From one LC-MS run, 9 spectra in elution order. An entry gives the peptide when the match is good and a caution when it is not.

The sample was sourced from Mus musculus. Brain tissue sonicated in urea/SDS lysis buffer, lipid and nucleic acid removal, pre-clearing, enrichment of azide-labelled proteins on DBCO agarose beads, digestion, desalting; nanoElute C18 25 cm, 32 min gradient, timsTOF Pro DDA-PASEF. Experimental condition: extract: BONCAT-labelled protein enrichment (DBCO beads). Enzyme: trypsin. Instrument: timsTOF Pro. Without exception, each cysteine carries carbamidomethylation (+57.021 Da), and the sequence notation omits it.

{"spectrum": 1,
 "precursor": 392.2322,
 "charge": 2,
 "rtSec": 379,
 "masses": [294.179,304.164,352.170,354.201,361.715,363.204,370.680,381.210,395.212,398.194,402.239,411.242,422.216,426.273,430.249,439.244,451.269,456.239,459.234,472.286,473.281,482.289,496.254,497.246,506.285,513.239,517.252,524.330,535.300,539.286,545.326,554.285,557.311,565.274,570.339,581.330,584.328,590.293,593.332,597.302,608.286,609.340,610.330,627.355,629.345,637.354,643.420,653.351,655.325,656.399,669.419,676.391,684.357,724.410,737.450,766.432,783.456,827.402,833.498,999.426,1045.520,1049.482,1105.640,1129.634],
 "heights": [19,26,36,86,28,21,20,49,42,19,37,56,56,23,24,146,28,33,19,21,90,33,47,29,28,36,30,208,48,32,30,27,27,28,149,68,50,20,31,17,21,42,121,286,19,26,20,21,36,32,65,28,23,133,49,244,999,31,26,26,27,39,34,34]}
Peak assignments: y4 at 402.239, y5 at 473.281, y6 at 570.339, y7 at 627.355, b5 at 439.244, b7 at 609.340, y7-NH3 at 610.330, b5-NH3 at 422.216, b6-NH3 at 535.300, a5 at 411.242, prec at 783.456
Best candidate: RGPAGIGR, probability 0.95
PTMs: none | Molecular formula: C32H58N14O9 | Precursor mass error: -1.6 ppm | Share of listed intensity explained: 48%

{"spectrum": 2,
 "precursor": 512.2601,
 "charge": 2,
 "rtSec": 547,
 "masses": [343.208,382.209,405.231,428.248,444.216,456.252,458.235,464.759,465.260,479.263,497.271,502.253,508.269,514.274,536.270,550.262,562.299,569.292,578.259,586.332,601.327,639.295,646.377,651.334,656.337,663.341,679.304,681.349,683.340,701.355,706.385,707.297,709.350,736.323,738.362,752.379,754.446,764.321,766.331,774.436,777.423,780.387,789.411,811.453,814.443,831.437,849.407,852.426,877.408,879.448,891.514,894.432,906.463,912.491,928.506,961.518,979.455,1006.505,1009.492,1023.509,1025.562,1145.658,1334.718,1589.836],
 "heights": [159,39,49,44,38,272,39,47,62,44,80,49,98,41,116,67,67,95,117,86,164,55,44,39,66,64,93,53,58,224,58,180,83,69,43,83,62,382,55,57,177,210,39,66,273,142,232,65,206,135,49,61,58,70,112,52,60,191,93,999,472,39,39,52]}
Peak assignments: no assignments
Best candidate: no reliable match

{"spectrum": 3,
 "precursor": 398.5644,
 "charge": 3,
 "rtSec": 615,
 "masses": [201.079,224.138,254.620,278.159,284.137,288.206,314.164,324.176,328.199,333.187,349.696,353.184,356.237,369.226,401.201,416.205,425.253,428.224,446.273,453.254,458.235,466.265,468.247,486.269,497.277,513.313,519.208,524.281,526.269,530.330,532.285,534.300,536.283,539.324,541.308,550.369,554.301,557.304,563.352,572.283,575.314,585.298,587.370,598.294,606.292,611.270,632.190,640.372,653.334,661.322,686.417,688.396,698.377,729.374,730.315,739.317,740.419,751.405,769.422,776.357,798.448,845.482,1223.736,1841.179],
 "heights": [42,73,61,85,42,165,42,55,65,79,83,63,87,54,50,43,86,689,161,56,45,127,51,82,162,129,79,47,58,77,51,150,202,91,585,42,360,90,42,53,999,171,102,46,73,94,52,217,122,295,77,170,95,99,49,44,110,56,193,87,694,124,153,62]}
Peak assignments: y2 at 288.206, y4 at 554.301, b4 at 428.224, b5 at 541.308, b6 at 640.372, b7 at 769.422, b5-NH3 at 524.281, b7-H2O at 751.405, a5 at 513.313
Best candidate: VRGDLVEHLR, probability 0.85
PTMs: none | Molecular formula: C51H88N18O15 | Precursor mass error: +3.1 ppm | Share of listed intensity explained: 28%

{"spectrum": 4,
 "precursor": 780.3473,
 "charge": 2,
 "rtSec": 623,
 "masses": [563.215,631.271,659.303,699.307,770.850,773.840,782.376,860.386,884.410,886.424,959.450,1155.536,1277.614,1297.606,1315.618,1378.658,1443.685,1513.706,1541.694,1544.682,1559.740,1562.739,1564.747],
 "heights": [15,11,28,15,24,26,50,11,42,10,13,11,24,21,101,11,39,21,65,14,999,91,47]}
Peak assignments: y8 at 884.410, y12 at 1297.606, b5 at 563.215
Best candidate: FDENGLPTHDTEGK, probability 0.60

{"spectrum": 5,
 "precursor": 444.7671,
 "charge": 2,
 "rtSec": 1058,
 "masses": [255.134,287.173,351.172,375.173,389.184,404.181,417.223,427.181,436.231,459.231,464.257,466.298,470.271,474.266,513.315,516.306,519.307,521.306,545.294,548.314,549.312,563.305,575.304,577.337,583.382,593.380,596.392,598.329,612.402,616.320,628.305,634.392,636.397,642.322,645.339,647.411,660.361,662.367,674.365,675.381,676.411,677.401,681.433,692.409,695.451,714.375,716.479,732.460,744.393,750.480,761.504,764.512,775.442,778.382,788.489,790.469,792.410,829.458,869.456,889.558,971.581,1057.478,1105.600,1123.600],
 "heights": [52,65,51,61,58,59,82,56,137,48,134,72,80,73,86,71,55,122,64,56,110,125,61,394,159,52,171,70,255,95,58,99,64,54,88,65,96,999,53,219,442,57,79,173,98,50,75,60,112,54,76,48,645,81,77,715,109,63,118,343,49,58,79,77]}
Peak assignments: no assignments
Best candidate: no confident match

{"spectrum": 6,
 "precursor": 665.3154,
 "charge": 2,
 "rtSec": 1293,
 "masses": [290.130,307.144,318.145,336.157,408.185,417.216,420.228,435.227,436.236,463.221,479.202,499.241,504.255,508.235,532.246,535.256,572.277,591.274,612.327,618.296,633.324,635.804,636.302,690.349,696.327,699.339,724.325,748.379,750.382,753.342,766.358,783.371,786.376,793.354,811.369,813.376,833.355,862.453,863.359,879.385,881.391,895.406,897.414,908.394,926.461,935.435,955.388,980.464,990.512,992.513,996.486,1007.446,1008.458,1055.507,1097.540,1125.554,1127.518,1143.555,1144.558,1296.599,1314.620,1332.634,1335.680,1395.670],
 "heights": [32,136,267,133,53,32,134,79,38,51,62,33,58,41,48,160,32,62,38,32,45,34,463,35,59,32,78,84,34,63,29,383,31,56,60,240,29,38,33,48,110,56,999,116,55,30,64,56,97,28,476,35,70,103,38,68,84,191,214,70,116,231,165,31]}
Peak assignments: no assignments
Best candidate: no confident match

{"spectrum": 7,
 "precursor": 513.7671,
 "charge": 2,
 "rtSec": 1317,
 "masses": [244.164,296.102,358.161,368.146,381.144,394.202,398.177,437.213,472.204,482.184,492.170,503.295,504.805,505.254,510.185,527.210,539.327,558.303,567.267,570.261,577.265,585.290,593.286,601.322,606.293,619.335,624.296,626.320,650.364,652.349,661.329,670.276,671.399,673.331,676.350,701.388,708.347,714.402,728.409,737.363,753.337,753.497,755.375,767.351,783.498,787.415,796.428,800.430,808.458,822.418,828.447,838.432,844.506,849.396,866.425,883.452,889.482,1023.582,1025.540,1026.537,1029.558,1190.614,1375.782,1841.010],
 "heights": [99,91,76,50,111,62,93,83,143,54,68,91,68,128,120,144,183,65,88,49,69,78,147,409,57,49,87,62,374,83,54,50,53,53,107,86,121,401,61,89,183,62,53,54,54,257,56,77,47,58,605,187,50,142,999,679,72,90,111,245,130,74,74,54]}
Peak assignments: no assignments
Best candidate: unknown

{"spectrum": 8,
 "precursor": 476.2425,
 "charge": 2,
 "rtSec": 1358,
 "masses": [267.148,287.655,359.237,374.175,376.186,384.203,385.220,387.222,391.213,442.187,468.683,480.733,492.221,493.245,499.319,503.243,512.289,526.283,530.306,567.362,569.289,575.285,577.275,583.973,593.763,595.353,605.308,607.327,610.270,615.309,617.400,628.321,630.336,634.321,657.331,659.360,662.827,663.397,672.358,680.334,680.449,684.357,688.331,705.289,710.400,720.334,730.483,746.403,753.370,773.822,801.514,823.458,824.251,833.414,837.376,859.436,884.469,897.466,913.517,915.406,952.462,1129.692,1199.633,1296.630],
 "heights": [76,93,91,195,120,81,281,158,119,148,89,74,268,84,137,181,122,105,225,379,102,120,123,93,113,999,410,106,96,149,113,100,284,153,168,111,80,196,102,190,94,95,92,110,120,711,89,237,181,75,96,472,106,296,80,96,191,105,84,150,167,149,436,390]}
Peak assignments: no assignments
Best candidate: unknown
Seems to contain ions of: DRLPLLDIACNK (3+), giving b3 at 385.220, y4 at 492.221, b5 at 595.353, y5 at 605.308, y6 at 720.334, y7 at 833.414

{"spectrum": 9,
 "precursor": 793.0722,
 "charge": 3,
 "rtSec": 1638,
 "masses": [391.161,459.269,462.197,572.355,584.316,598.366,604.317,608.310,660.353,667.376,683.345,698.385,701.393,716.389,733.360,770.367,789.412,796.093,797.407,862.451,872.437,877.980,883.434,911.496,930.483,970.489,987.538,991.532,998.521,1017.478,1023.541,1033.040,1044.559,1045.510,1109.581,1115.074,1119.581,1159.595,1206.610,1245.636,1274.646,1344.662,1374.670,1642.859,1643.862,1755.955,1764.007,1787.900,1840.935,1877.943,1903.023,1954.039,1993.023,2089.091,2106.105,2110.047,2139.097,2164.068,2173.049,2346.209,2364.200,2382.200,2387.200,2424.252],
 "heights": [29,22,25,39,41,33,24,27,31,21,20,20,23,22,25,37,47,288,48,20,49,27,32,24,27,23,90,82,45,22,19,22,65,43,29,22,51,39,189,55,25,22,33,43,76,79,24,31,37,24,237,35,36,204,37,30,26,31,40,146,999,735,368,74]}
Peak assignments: no assignments
Best candidate: unknown